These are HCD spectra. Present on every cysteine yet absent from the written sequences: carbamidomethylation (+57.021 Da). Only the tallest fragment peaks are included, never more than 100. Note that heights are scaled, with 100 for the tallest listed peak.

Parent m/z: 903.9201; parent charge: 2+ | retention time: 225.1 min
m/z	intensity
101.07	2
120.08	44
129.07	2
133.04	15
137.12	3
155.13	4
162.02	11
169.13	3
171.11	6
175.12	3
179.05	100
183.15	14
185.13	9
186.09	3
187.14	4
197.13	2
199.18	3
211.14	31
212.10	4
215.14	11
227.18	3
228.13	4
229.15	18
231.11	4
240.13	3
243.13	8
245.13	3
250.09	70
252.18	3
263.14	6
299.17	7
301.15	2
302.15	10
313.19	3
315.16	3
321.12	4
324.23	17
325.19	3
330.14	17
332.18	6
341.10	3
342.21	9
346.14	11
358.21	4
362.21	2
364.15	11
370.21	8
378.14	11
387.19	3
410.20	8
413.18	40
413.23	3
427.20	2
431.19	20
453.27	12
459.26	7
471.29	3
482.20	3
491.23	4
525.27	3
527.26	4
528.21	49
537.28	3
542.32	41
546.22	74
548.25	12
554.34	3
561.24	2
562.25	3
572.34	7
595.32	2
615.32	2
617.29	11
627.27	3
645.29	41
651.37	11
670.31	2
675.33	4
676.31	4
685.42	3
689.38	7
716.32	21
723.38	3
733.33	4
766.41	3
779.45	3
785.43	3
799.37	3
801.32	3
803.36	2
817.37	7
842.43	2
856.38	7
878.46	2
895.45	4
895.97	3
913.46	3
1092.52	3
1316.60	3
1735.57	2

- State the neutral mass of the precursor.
  1805.826 Da. Working: subtract the proton mass 1.00728 from the m/z, then multiply by 2.

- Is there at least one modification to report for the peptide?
  Yes, specifically cyclisation to pyroglutamate on the N-terminus.

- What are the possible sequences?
  [Gln->pyro-Glu]-QAFTDVATGSLGQGLGAAC
Confidence: secure, 99%

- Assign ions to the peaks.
  179.05 [y1], 250.09 [y2], 321.12 [y3], 378.14 [y4], 491.23 [y5], 548.25 [y6], 676.31 [y7], 733.33 [y8], 330.14 [b3], 431.19 [b4], 546.22 [b5], 645.29 [b6], 716.32 [b7], 817.37 [b8], 1316.60 [b14], 413.18 [b4-H2O], 528.21 [b5-H2O], 627.27 [b6-H2O], 799.37 [b8-H2O], 856.38 [b9-H2O], 302.15 [a3], 617.29 [a6], 129.07 [int(GA)], 171.11 [int(VA)], 186.09 [int(GQ)], 228.13 [int(GLG)], 299.17 [int(LGQ)], 313.19 [int(LGAA)], 315.16 [int(GSLG)], 346.14 [int(FTD-H2O)], 364.15 [int(FTD)], 387.19 [int(TDVA)], 101.07 [immonium Q], 120.08 [immonium F], 133.04 [immonium C(cam)]